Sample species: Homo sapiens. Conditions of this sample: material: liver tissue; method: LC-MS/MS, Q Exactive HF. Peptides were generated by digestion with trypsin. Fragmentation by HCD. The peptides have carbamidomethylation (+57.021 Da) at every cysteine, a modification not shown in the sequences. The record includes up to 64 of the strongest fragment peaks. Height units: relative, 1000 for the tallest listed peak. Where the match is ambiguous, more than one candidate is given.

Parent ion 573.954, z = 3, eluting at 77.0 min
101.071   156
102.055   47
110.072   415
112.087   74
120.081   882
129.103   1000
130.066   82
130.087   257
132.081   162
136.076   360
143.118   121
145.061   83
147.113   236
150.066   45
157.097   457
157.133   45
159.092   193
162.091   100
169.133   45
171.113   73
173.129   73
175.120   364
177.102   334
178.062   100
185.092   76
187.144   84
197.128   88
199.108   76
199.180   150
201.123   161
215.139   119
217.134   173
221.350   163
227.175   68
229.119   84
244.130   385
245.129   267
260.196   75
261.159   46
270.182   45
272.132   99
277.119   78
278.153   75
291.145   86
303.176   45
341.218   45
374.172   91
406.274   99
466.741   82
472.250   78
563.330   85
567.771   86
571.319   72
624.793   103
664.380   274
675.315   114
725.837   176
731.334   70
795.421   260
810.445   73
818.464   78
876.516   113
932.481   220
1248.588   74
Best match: (+43.01)-LLTTNSDHMTFLQR
Match confidence: secure
Molecular formula: C73H118N22O24S
Calculated monoisotopic mass: 1718.8410 Da
Intensity explained: 51%
Bonds covered: 11 of 13
Precursor neutral mass: 1718.840 Da
Fragment matches:
* 101.071 = imm Q
* 110.072 = imm H
* 112.087 = imm R-NH3
* 120.081 = imm F
* 129.103 = a1+
* 157.097 = b1+
* 175.120 = y1+
* 187.144 = internal LT-CO
* 197.128 = internal LT-H2O
* 215.139 = internal LT
* 261.159 = internal FL
* 270.182 = b2+
* 303.176 = y2+
* 466.741 = y7++
* 563.330 = y4+
* 567.771 = y9++
* 624.793 = y10++
* 664.380 = y5+
* 675.315 = y11++
* 725.837 = y12++
* 795.421 = y6+
* 932.481 = y7+
* 1248.588 = y10+